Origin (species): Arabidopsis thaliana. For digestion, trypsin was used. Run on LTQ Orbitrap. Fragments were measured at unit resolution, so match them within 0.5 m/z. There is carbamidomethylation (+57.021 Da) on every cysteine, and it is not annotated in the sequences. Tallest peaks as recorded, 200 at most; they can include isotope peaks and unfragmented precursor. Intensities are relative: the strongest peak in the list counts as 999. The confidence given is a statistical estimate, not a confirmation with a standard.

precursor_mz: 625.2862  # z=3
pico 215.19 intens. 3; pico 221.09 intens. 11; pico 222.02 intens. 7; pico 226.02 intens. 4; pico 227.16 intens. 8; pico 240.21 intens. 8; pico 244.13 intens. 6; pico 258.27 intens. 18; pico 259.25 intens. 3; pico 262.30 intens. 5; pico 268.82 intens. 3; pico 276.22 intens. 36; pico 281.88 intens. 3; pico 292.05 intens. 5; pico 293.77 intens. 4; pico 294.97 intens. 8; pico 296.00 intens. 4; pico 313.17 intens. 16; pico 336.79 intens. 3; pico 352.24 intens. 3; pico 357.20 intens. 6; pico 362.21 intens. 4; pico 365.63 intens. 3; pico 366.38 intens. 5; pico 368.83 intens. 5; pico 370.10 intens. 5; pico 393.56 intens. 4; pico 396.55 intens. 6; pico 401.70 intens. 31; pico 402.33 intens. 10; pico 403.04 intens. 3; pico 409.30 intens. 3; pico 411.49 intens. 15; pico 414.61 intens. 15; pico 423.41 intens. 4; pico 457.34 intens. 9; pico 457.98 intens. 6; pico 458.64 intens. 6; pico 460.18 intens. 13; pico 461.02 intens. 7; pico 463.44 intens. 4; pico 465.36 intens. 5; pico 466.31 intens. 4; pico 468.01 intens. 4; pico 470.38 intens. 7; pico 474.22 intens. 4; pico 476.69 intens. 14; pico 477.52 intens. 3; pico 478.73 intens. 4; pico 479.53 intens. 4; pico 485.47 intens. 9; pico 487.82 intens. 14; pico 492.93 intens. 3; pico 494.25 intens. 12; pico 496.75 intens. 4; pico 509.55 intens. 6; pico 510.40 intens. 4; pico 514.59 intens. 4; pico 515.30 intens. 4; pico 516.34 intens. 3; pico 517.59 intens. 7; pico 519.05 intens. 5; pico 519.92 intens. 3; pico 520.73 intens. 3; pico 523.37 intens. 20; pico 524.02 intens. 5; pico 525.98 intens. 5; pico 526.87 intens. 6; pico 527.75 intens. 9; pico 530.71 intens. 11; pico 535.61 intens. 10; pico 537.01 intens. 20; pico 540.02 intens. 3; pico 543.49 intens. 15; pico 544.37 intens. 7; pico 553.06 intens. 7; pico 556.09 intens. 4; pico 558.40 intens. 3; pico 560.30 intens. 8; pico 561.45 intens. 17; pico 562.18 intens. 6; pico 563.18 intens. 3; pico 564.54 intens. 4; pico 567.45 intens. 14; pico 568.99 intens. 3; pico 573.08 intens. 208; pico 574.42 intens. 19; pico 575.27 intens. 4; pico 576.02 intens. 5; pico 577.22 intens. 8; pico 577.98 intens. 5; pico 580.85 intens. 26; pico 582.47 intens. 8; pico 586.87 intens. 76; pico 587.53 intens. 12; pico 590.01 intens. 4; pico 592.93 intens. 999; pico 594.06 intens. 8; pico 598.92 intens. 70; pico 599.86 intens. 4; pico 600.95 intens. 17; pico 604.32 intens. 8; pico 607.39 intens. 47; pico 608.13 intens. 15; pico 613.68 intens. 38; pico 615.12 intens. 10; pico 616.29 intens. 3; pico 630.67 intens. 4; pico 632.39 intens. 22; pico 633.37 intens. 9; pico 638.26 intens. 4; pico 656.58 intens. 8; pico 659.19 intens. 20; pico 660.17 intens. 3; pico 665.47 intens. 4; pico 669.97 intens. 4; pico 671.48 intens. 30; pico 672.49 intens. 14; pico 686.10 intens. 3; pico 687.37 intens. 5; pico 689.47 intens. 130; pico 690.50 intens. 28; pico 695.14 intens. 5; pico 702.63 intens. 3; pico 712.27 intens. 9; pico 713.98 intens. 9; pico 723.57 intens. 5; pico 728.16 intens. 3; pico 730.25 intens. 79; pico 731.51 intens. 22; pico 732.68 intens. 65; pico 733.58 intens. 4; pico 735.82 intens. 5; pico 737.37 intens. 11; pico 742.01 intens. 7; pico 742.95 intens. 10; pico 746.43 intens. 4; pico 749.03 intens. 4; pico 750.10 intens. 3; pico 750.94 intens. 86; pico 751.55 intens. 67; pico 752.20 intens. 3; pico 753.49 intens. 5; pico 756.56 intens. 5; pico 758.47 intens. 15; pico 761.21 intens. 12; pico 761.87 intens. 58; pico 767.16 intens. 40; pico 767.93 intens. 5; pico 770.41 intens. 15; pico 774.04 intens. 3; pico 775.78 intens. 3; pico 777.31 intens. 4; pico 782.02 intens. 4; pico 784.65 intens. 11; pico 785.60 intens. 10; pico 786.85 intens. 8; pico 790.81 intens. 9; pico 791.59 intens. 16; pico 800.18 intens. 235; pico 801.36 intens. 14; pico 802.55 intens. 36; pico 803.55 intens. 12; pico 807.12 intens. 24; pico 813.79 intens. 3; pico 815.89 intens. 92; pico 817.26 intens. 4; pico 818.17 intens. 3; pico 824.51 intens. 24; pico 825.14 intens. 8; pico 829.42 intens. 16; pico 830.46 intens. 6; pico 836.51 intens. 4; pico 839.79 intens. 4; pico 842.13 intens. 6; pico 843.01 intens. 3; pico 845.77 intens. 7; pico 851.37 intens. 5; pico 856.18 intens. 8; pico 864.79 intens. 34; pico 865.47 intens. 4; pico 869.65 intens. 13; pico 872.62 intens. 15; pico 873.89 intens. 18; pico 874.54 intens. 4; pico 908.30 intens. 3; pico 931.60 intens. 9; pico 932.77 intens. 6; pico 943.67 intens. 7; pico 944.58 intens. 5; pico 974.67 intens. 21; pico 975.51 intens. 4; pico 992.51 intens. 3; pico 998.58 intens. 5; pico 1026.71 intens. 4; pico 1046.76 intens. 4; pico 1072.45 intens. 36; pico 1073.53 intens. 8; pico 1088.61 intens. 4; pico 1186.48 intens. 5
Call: SRS[Phospho]FGDVNEIGAREEK
Estimated confidence: probable, 90%
Alternative assignments: S[Phospho]RSFGDVNEIGAREEK - outside chance, 10%
Localization is not certain.
Mods: phosphorylation on S3; Elemental formula: C74H121N24O31P; Calculated monoisotopic mass: 1872.8367 Da; Precursor mass error: +0.0 ppm; Share of listed intensity explained: 58%; Bonds covered: 7 of 15; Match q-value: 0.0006; Precursor neutral mass: 1872.837 Da; Order taken from the database: S1-R2, F4-D6, N8-E9, G11-E14, E15-K16
Marked peaks, assuming the first: 276.22 is y2, 689.47 is y6, 802.55 is y7, 401.70 is y7^2, 523.37 is y9^2, 732.68 is y13^2, 815.89 is y14^2, 730.25 is b6, 1072.45 is b9, 537.01 is b9^2, 800.18 is b14^2, 671.48 is y6-H2O, 767.16 is y14-H3PO4^2, 731.51 is b7-H3PO4, 974.67 is b9-H3PO4, 750.94 is b14-H3PO4^2, 573.08 is y10^2 or b11-H3PO4^2, 592.93 is p-H3PO4^3, 672.49 is y6-H2O 13C, 690.50 is y6 13C, 803.55 is y7 13C, 975.51 is b9-H3PO4 13C, 1073.53 is b9 13C